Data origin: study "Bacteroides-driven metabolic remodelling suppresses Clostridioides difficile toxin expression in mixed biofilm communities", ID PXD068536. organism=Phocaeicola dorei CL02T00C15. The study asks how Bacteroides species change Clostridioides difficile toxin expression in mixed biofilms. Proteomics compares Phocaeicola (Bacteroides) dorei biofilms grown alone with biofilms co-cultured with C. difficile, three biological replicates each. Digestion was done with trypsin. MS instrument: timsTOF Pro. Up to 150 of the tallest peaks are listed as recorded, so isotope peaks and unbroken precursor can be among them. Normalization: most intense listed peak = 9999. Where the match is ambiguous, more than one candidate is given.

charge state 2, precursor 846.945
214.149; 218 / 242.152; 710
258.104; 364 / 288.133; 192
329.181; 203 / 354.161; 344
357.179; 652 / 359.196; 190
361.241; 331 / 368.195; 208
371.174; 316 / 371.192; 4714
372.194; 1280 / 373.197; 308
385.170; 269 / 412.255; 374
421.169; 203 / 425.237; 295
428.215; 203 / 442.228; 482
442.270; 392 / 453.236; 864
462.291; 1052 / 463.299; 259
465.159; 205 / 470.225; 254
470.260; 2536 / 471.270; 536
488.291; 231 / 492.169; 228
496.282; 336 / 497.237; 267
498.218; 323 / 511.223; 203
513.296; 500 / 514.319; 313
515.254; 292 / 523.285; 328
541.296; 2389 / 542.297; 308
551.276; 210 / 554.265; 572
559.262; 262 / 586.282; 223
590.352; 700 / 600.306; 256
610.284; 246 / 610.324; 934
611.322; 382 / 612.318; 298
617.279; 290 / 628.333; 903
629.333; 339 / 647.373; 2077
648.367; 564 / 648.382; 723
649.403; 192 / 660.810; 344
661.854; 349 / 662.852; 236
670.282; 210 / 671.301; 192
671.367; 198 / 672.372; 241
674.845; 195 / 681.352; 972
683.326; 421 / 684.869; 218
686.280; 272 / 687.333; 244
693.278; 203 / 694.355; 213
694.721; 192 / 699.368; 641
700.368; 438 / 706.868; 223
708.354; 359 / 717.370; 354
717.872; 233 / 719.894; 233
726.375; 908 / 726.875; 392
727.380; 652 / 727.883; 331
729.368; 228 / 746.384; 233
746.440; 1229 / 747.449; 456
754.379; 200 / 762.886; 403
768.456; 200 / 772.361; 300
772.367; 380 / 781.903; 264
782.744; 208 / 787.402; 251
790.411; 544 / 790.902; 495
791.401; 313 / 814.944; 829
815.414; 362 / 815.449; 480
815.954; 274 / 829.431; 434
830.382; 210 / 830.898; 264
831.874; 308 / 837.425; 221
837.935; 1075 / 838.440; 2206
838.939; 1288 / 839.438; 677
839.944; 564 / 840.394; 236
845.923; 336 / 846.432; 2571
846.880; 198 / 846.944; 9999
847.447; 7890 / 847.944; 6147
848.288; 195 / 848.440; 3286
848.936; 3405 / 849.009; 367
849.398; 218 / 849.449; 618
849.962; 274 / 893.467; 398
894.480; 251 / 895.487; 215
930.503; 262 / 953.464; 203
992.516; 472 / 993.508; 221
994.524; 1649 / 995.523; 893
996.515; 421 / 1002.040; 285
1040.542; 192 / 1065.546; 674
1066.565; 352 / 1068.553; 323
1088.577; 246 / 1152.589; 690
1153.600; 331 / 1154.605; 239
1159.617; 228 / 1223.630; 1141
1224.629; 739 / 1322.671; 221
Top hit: LQEVASATM(ox)VGGATLTK
ID confidence: almost certain
Mods: oxidation on M9 | Molecular formula: C71H125N19O26S | Theoretical neutral mass: 1691.8764 Da | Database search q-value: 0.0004 | From protein: Malate dehydrogenase (mdh, A0A076IW52) | Location: 204-220 | Organism: Phocaeicola dorei | Residues whose order the peaks leave open: G12-A13, L15-K17
Fragment annotation:
* 846.94 = p(2+)
* 847.45 = p(2+) M+1
* 847.94 = p(2+) M+2
* 371.19 = b3
* 848.44 = p(2+) M+3
* 470.26 = b4
* 541.30 = b5
* 838.44 = p-NH3(2+)
* 647.37 = y7
* 994.52 = y10
* 838.94 = p-NH3(2+) M+1
* 372.19 = b3 M+1
* 746.44 = y8
* 1223.63 = y13
* 837.94 = p-H2O(2+)
* 462.29 = y4
* 681.35 = b7-H2O
* 610.32 = b6-H2O
* 726.38 = y15(2+)
* 628.33 = b6
* 995.52 = y10 M+1
* 453.24 = b4-NH3
* 814.94 = p-CH4SO(2+)
* 1224.63 = y13 M+1
* 648.38 = y7 M+1
* 242.15 = b2
* 590.35 = y6
* 1152.59 = y12
* 839.44 = p-NH3(2+) M+2
* 1065.55 = y11
* 357.18 = QEV internal
* 727.38 = y15(2+) M+2
* 699.37 = b7
* 839.94 = p-NH3(2+) M+3
* 790.41 = y16(2+)
* 815.45 = p-CH4SO(2+) M+1
* 747.45 = y8 M+1
* 700.37 = b7 M+1
* 893.47 = y9
* 726.88 = y15(2+) M+1
* 611.32 = b6-H2O M+1
* 717.37 = y15-H2O(2+)
* 661.85 = y14(2+)
* 354.16 = b3-NH3
* 629.33 = b6 M+1
* 361.24 = y3
* 727.88 = y15(2+) M+3
* 1153.60 = y12 M+1
* 523.29 = b5-H2O
* 373.20 = b3 M+2
* 542.30 = b5 M+1
* 815.95 = p-CH4SO(2+) M+2
* 463.30 = y4 M+1
* 1154.61 = y12 M+2
* 717.87 = y15-H2O(2+) M+1
* 329.18 = VASA internal
* 428.22 = QEVA internal